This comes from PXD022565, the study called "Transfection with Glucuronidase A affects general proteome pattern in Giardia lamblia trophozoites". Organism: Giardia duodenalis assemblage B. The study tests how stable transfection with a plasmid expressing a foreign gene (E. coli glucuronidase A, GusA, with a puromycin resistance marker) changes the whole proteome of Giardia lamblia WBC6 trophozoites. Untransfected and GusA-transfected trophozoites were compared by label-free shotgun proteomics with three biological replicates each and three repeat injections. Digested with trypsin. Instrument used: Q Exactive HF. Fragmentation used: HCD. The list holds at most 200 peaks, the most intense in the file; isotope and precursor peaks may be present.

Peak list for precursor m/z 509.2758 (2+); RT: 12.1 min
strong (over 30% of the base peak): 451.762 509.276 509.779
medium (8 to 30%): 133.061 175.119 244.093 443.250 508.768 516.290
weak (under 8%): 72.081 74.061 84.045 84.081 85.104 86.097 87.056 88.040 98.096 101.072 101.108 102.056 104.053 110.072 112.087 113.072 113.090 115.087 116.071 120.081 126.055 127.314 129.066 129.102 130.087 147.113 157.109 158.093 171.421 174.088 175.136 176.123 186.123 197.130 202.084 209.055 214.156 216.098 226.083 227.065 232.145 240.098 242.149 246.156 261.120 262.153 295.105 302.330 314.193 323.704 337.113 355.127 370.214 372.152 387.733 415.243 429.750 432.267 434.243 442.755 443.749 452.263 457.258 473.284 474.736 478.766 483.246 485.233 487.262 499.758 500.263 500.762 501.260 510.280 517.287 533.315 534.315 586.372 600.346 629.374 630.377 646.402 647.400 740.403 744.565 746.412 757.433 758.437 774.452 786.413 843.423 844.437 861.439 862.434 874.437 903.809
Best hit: DQQITTRR (firm)
PTMs: none
Elemental formula: C40H72N16O15
Precursor mass error: +0.7 ppm
Explained intensity: 74%
Bond coverage: 6 of 7
From protein: Arginine deiminase (QR46_0147, A0A132P0G3)
Stretches of unproven order: T6-R7
Peak assignments: precursor(2+) at 509.276, y7(2+) at 451.762, precursor(2+) isotope at 509.779, y1 at 175.119, b2 at 244.093, y4-NH3 at 516.290, y7-NH3(2+) at 443.250, b3 at 372.152, y7(2+) isotope at 452.263, Imm-Q at 101.072, Imm-R-NH3 at 112.087, y5-NH3 at 629.374, precursor-NH3(2+) at 500.762, Imm-L/I at 86.097, y6-NH3 at 757.433, y7-H2O(2+) at 442.755, b2-NH3 at 227.065, Imm-Q-NH3 at 84.045, y4 at 533.315, a1 at 88.040, y6(2+) at 387.733, b3-NH3 at 355.127, b2-H2O at 226.083, y5 at 646.402, y3-NH3 at 415.243, y7-NH3(2+) isotope at 443.749, precursor-NH3(2+) isotope at 501.260, y1-H2O at 157.109, y1-NH3 at 158.093, precursor(2+) 2nd isotope at 510.280, b4 at 485.233, y6-NH3 isotope at 758.437, y5-NH3 isotope at 630.377, y6 at 774.452, a2 at 216.098, y2-NH3 at 314.193, y5(2+) at 323.704, y5 isotope at 647.400, internal QI at 242.149, y4 isotope at 534.315, Imm-T at 74.061, y3 at 432.267, internal QI-CO at 214.156, y1 isotope at 176.123, Imm-R-NH3 isotope at 113.090